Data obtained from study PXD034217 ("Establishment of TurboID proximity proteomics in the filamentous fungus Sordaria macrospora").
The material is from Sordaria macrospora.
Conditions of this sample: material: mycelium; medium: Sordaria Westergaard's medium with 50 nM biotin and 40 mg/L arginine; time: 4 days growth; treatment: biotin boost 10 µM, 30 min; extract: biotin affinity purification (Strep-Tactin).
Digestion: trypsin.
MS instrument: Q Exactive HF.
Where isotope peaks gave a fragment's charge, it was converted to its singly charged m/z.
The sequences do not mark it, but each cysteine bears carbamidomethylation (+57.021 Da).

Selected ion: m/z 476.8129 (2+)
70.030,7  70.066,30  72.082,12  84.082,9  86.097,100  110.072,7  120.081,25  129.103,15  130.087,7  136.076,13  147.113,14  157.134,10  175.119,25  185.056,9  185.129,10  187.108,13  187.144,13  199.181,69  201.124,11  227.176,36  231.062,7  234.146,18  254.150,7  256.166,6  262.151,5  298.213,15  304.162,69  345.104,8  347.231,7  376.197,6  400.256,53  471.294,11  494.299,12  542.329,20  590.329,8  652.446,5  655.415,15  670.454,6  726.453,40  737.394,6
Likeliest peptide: LLALAAPGVK
How sure: confident, 99%
Mods: none | Formula: C45H81N11O11 | Mass error: -0.5 ppm | Matched intensity: 63% | Bond coverage: 6 of 9 | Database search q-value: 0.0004 | Protein: tripeptidyl-peptidase II (SMACR_08129, A0A8S8ZGP7) | Position in protein: 578-587 | Residues whose order the peaks leave open: P7-V9
Annotation: 70.066 immonium P, 72.082 immonium V, 84.082 immonium K-NH3, 86.097 immonium L/I, 129.103 y1-H2O, 130.087 y1-NH3, 147.113 y1, 157.134 int LA-CO, 185.129 int LA, 199.181 a2, 227.176 b2, 254.150 int PGV, 256.166 int ALA, 298.213 b3, 400.256 y4, 471.294 y5, 542.329 y6, 655.415 y7, 726.453 y8